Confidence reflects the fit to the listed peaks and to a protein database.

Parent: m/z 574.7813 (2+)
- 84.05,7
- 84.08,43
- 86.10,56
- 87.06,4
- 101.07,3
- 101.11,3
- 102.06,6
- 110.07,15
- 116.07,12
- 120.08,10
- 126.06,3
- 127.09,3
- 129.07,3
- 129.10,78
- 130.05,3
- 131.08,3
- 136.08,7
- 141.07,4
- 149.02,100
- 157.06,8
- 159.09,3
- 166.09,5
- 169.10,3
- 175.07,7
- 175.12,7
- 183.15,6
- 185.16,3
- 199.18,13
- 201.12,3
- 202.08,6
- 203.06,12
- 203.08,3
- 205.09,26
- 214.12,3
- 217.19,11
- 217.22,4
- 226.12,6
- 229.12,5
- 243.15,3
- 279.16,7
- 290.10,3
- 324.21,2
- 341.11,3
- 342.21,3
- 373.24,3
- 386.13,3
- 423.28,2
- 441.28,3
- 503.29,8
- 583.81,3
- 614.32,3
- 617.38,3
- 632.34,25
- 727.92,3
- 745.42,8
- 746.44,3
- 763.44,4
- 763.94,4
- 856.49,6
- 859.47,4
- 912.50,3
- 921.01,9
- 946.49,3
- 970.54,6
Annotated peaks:
175.12  y1+
503.29  y4+
632.34  y5+
745.42  y6+
859.47  y7+
946.49  y8+
203.06  b2+
290.10  b3+
614.32  y5-H2O+
386.13  b4-H2O+
175.07  a2+
84.05  imm(E-H2O)
86.10  imm(L/I)
87.06  imm(N)
102.06  imm(E)
Top candidate: SDSNIENTIR 99%
Elemental formula: C45H77N15O20 | Mass error: +1.0 ppm | Intensity explained: 25% | Bonds covered: 6 of 9 | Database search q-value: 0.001 | Organism: Hermetia illucens | Observed mass: 1147.548 Da

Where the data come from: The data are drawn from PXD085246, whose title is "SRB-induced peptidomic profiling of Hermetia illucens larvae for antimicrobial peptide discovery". The origin of the sample is Hermetia illucens. Conditions of this sample: material: whole larvae; time: fifth-instar larvae, 24 h after challenge; treatment: untreated control; extract: 8 M urea lysate, ultrafiltration filtrate (peptides). Which protease was used? None; the peptides were measured undigested. Data were collected with HCD fragmentation on Q Exactive HF-X.